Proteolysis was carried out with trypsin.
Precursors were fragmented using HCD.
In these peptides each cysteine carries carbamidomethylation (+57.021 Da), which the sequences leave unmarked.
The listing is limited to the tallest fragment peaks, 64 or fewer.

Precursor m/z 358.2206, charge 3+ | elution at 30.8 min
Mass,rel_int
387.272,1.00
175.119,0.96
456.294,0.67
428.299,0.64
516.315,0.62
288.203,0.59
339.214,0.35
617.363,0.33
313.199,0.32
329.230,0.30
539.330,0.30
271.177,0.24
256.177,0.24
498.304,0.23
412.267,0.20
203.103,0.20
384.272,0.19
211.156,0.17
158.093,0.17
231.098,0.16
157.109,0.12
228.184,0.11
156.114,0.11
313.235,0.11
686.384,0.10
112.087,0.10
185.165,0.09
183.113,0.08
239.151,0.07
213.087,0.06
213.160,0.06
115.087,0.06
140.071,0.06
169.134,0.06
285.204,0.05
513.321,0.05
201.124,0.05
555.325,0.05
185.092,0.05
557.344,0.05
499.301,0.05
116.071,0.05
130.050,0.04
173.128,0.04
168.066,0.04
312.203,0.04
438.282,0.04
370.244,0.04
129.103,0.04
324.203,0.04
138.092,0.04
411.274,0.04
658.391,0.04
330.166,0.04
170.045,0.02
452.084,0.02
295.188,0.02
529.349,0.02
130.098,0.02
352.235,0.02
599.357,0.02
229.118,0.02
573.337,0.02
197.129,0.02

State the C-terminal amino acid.
R (arginine).

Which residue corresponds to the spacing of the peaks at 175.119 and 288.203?
The match is leucine or isoleucine (L/I): gap 113.084, residue mass 113.084.

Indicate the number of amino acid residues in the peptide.
Length: 9 residues.

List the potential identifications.
RVTVTEVLR
Conf.: 99%
Could also be: nothing close

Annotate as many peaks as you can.
Imm-R-NH3 = 112.09 | y1-H2O = 157.11 | y1-NH3 = 158.09 | internal-VT-CO = 173.13 | y1 = 175.12 | internal-VT-H2O = 183.11 | internal-VL-CO = 185.17 | internal-VT = 201.12 | internal-TE-CO = 203.10 | internal-TE-H2O = 213.09 | internal-VL = 213.16 | a2 = 228.18 | internal-EV = 229.12 | internal-TE = 231.10 | b2-NH3 = 239.15 | b2 = 256.18 | y2-NH3 = 271.18 | y2 = 288.20 | a3 = 329.23 | internal-VTE = 330.17 | b3-H2O = 339.21 | y3-NH3 = 370.24 | y3 = 387.27 | a4 = 428.30 | b4-H2O = 438.28 | b4 = 456.29 | y4-H2O = 498.30 | y4 = 516.32 | a5 = 529.35 | b5-H2O = 539.33 | b5 = 557.34 | y5-H2O = 599.36 | y5 = 617.36 | a6 = 658.39 | b6 = 686.38

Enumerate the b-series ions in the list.
b2, b4, b5 and b6.

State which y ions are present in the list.
y1, y2, y3, y4 and y5.